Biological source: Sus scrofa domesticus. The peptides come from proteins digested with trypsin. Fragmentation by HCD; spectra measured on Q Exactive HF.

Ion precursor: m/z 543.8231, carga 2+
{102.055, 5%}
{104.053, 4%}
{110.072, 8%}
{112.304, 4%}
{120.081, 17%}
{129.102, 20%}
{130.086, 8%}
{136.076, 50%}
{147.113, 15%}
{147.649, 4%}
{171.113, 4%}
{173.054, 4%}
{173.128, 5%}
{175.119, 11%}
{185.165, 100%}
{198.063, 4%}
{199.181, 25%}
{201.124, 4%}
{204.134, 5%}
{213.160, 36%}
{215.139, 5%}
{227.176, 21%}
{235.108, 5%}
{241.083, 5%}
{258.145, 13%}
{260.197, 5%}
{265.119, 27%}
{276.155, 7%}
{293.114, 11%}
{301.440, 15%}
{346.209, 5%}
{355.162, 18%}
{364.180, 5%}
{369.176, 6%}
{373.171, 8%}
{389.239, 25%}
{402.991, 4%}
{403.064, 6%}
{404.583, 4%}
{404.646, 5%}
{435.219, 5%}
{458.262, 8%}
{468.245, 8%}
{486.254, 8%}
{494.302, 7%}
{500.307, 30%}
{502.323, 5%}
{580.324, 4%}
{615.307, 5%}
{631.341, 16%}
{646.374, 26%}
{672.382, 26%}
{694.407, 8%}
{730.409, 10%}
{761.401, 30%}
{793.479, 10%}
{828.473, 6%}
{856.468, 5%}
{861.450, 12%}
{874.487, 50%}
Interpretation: VILDGSILEK
Probability: 0.99
Close rivals: none found
Elemental formula: C49H87N11O16
Intensity explained: 52%
Backbone bonds with an ion: 7 of 9
Observed mass: 1085.632 Da
Peak assignments: 185.165 = a2 | 874.487 = y8 | 213.160 = b2 | 761.401 = y7 | 646.374 = y6 | 199.181 = internal IL-CO | 389.239 = y3 | 227.176 = internal IL | 129.102 = y1-H2O | 147.113 = y1 | 258.145 = y2-H2O | 793.479 = b8-H2O | 130.086 = y1-NH3 | 373.171 = internal LDGS | 276.155 = y2 | 502.323 = y4 | 102.055 = Imm-E | 173.128 = internal SI-CO | 856.468 = y8-H2O | 201.124 = internal SI | 173.054 = internal DG